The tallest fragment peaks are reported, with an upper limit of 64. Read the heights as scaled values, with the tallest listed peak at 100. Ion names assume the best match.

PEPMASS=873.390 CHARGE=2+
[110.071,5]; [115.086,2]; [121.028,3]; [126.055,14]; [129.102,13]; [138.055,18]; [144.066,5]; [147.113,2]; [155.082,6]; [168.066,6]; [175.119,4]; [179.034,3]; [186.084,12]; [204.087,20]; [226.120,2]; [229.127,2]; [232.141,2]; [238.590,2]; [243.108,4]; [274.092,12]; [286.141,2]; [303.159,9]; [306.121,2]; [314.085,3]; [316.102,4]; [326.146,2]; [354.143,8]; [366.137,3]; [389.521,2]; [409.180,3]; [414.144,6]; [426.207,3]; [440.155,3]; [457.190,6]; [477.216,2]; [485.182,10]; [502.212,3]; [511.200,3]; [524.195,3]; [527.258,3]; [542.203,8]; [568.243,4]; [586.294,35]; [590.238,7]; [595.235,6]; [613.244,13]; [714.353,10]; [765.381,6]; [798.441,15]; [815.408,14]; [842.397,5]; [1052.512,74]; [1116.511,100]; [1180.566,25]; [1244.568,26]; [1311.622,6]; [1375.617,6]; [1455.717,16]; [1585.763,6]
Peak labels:
175.119,y1
232.141,y2
586.294,y6
714.353,y8
815.408,y9
1116.511,y12
1244.568,y14
1375.617,y15
502.212,b6
1052.512,y12-CH4SO
1180.566,y14-CH4SO
354.143,b5-NH3
485.182,b6-NH3
542.203,b7-NH3
613.244,b8-NH3
226.120,internal GAP
243.108,internal AGN
Top candidate: GAAGNMGAPGM(+15.99)TGAPGEAGR 90%
Mods: oxidation on M11
Calculated monoisotopic mass: 1744.7621 Da
Matched intensity: 57%
Protein: Fibrillar collagen NC1 domain-containing protein (EOD39_7360, A0A662YXI2)
Position in protein: 728-747
Observed mass: 1744.765 Da

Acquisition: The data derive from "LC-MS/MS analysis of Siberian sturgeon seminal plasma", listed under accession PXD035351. The sample under study is from Acipenser baerii. The sample: material: seminal plasma; treatment: LH-RH injection. Digestion was done with trypsin. Instrument of acquisition: Orbitrap Exploris 480.